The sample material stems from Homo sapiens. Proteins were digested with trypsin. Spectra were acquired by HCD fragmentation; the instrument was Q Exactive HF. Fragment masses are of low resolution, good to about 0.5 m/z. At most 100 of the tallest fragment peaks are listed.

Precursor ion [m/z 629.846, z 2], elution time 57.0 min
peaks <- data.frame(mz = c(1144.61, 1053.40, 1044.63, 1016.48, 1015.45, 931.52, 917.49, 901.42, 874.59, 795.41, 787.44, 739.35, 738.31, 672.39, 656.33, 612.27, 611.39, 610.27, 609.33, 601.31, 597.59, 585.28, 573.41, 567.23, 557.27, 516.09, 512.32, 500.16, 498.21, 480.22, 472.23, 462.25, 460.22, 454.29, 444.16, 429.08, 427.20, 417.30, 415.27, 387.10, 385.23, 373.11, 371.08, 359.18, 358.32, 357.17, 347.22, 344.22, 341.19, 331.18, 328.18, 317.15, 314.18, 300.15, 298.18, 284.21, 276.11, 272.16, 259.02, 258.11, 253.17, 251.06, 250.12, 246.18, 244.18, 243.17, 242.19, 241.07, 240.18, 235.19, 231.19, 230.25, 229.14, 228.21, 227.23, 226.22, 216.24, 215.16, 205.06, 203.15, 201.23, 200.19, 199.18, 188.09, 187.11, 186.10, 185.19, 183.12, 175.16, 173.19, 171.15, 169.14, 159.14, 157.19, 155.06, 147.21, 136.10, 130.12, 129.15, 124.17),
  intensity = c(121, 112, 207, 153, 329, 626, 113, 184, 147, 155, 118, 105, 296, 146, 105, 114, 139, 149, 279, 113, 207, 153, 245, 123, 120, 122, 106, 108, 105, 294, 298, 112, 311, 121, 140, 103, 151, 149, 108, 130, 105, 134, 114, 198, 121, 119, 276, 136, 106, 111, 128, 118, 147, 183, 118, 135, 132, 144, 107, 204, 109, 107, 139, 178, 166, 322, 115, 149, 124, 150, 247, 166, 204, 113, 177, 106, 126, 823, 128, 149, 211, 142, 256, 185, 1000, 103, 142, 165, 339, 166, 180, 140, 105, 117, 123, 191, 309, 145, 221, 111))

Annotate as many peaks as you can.
y1 = 147.21; y2 = 276.11; y3 = 347.22; y4 = 460.22; y5 = 573.41; y6 = 672.39; y7 = 787.44; y8 = 874.59; y9 = 931.52; y10 = 1044.63; b2 = 215.16; b3 = 328.18; b4 = 385.23; b5 = 472.23; y1-H2O = 129.15; b5-H2O = 454.29; a2 = 187.11; a3 = 300.15

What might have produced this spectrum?
DVIGSDVLLAEK
Certainty: secure